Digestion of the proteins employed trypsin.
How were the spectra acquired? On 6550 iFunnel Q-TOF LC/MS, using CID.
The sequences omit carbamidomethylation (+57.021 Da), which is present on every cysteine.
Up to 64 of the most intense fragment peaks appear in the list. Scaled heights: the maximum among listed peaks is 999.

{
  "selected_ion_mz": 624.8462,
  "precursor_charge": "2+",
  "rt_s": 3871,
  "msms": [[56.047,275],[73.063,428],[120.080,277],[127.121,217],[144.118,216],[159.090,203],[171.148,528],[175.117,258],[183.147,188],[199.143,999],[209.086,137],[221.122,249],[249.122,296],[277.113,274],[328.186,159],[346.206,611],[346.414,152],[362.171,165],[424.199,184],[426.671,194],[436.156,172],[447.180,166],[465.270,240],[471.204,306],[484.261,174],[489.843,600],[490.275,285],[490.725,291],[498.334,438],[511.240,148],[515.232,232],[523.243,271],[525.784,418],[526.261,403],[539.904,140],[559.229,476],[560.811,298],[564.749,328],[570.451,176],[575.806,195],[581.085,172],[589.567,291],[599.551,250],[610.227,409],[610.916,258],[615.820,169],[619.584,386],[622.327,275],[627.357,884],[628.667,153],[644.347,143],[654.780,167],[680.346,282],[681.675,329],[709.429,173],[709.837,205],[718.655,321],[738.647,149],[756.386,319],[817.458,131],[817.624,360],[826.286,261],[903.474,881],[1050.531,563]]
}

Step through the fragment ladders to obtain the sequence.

In neutral form, the 2+ precursor at m/z 624.8462 has a mass of 1247.678 Da.

Beginning at water plus a proton (19.018), read the y ions from the C-terminus:
y1 175.117: +156.099 = R
y ion 627.357: +452.240 = a gap that this step does not resolve
y ion 756.386: +129.029 = E
y ion 903.474: +147.088 = F
y ion 1050.531: +147.057 = F
The gap from the last y ion to the whole peptide (MH+) is 198.15, which corresponds to a mass that would fit V + V

We read the b series from the N-terminus, starting from a proton (1.007):
b2 199.143: +198.136 = a mass that would fit V + V
b3 346.206: +147.063 = F
b5 622.327: +276.121 = a gap, perhaps E + F

Sequence with mass gaps: [198.136 Da]FFE[452.240 Da]R.

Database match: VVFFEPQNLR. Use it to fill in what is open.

198.136: VV, 198.137 by calculation
452.240: PQNL, 452.238 by calculation
The peptide's calculated mass is 1247.666 Da.

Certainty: good, 90%
Assignments: 175.12: y1 | 627.36: y5 | 756.39: y6 | 903.47: y7 | 1050.53: y8 | 199.14: b2 | 346.21: b3 | 622.33: b5 | 171.15: a2 | 615.82: precursor-H2O++ | 120.08: imm. F